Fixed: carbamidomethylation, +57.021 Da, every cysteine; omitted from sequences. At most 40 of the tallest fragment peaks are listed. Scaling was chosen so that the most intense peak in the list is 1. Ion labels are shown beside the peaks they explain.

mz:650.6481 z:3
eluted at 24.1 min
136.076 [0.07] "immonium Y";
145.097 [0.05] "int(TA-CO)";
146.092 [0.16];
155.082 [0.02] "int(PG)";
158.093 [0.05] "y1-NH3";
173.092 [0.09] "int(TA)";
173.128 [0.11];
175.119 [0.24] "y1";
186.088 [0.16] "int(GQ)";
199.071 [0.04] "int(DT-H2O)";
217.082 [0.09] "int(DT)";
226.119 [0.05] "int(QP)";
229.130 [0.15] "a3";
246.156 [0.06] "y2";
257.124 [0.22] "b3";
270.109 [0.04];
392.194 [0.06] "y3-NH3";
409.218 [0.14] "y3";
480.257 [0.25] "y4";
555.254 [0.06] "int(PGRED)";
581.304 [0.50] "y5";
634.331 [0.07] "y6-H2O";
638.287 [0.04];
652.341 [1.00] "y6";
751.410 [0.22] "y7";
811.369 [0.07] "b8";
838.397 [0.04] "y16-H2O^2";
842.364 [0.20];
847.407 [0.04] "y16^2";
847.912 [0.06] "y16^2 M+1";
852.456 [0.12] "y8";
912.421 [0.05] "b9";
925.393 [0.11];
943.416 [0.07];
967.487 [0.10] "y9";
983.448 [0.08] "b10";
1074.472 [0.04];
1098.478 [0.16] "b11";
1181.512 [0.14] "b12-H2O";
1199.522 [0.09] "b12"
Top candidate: AGQPGREDTADTVATAYAR
Probability correct: 99%
PTMs: none; Elemental formula: C80H128N26O31; Theoretical neutral mass: 1948.9239 Da; Mass error: -0.7 ppm; Intensity explained: 86%; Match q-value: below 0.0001; Precursor neutral mass: 1948.922 Da; Order not shown by the fragments: A1-Q3, P4-D8

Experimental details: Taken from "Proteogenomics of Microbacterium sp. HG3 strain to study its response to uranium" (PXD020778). In terms of species, the sample is from Microbacterium sp. Sample conditions: strain: HG3. The protease here was trypsin. What were the spectra measured on? Q Exactive HF.